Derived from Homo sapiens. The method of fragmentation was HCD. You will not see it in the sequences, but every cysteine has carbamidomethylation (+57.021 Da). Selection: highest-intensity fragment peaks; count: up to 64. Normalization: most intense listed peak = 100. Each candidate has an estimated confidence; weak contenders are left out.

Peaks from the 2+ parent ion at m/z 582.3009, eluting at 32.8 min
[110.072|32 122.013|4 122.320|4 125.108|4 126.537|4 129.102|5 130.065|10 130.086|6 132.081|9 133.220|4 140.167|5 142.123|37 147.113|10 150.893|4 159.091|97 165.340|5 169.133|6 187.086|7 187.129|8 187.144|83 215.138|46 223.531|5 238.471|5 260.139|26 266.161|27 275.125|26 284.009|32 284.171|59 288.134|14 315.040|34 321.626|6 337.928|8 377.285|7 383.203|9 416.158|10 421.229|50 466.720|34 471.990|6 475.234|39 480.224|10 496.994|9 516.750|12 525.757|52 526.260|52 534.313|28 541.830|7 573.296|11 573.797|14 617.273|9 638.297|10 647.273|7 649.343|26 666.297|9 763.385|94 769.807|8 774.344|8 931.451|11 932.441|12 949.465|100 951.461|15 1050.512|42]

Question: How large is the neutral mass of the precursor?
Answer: 1162.587 Da, found by subtracting 1.00728 from the m/z and multiplying the difference by 2.

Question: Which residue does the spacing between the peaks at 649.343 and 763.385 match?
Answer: Taking the difference yields 114.042, in agreement with asparagine (N), residue mass 114.043.

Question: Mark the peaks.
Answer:
mz,ion
147.113,y1 +K
284.171,y2 +H
421.229,y3 +H
534.313,y4 +I
649.343,y5 +D
763.385,y6 +N
949.465,y7 +W
475.234,y7^2
1050.512,y8 +T
525.757,y8^2
215.138,b2 +IT
129.102,y1-H2O
130.086,y1-NH3
266.161,y2-H2O
931.451,y7-H2O
932.441,y7-NH3
466.720,y7-NH3^2
516.750,y8-H2O^2
383.203,b3-H2O
187.144,a2
573.296,precursor-H2O^2
260.139,int. TW-CO
275.125,int. HH
288.134,int. TW
416.158,int. WND
110.072,imm H
159.091,imm W
526.260,y8^2 M+1
573.797,precursor-H2O^2 M+1

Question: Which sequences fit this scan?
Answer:
1. ITWNDIHHK: secure

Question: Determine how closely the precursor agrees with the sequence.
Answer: The m/z should be 582.3014 in theory, so the error is -0.9 ppm.

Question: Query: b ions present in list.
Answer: b2.

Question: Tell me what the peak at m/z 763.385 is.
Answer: The peak at m/z 763.385 belongs to y6, i.e. the last 6 residues (NDIHHK), charge 1+.